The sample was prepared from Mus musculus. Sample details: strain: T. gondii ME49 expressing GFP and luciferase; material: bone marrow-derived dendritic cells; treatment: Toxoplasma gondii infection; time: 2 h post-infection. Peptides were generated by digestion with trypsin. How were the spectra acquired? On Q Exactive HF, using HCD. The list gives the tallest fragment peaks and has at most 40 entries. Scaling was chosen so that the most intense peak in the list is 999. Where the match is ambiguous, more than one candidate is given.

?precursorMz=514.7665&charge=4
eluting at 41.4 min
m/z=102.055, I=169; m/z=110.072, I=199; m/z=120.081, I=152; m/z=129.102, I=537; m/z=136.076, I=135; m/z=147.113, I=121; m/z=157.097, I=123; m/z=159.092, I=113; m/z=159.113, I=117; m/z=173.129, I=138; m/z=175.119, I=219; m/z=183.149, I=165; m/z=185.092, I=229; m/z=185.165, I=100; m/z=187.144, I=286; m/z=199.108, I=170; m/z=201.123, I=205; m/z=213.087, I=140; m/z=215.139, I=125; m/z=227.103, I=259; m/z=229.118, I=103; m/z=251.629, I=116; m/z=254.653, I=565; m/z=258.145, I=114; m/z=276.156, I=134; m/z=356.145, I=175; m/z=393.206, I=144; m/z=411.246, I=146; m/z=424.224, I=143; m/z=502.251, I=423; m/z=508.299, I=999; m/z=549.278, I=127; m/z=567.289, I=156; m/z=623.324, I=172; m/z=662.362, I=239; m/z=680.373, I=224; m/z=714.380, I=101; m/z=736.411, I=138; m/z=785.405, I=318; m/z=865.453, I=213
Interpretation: TLQHSLPEEGVELDPHVR
ID confidence: 0.99
Close rivals: none
Chemical formula: C89H142N26O30; Theoretical neutral mass: 2055.0385 Da; Precursor mass error: -0.8 ppm; From protein: Dedicator of cytokinesis protein 8 (Dock8, Q8C147); Location: 102-119; Protein's organism: Mus musculus
Fragment matches: 102.055 imm. E, 110.072 imm. H, 129.102 internal GV-CO, 157.097 internal GV, 173.129 internal SL-CO, 175.119 y1, 185.092 internal DP-CO, 187.144 a2, 199.108 internal PE-CO, 201.123 internal SL, 213.087 internal DP, 215.139 b2, 227.103 internal PE, 229.118 internal VE, 254.653 y4^2, 356.145 internal PEE, 411.246 y3, 424.224 y7-H2O^2, 508.299 y4, 549.278 b5-H2O, 567.289 b5, 623.324 y5, 662.362 b6-H2O, 680.373 b6, 736.411 y6, 865.453 y7